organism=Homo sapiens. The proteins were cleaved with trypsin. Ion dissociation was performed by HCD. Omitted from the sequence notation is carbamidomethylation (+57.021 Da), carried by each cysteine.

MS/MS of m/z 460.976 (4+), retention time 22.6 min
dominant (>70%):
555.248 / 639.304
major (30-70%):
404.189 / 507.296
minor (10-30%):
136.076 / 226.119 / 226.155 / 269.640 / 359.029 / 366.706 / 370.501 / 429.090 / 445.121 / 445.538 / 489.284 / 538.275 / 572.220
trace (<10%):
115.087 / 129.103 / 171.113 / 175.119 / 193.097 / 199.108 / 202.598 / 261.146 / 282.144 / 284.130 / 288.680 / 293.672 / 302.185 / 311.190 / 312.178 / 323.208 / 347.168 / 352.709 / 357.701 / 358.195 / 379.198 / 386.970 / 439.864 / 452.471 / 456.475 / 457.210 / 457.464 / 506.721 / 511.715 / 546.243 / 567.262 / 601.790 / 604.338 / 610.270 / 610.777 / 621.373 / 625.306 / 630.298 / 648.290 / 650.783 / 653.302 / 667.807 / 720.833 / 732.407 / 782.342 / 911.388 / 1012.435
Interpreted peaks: 175.12: y1 +R; 312.18: y2 +H; 538.28: y4 +PE; 269.64: y4^2; 653.30: y5 +D; 782.34: y6 +E; 911.39: y7 +E; 1012.44: y8 +T; 506.72: y8^2; 555.25: y9^2 +P; 370.50: y9^3; 667.81: y11^2 +PQ; 445.54: y11^3; 226.16: b2 +KP; 323.21: b3 +P; 507.30: b5 +PS; 732.41: b7 +PQ; 366.71: b7^2; 546.24: y9-H2O^2; 610.27: y10-H2O^2; 489.28: b5-H2O; 293.67: b6-H2O^2; 357.70: b7-H2O^2; 358.20: b7-NH3^2; 456.48: precursor-H2O^4; 171.11: internal PT-CO; 199.11: internal PT; 226.12: internal PQ; 282.14: internal PPS; 379.20: internal PPPS; 572.22: internal PTEED
Rank 1: KPPPSPQPTEEDPEHR (confident)
Monoisotopic mass: 1839.8751 Da
Intensity explained: 52%
Bond coverage: 11 of 15
Measured neutral mass: 1839.875 Da
Order not fixed by the main ion series: K1-P2, P4-S5, P6-Q7, P13-E14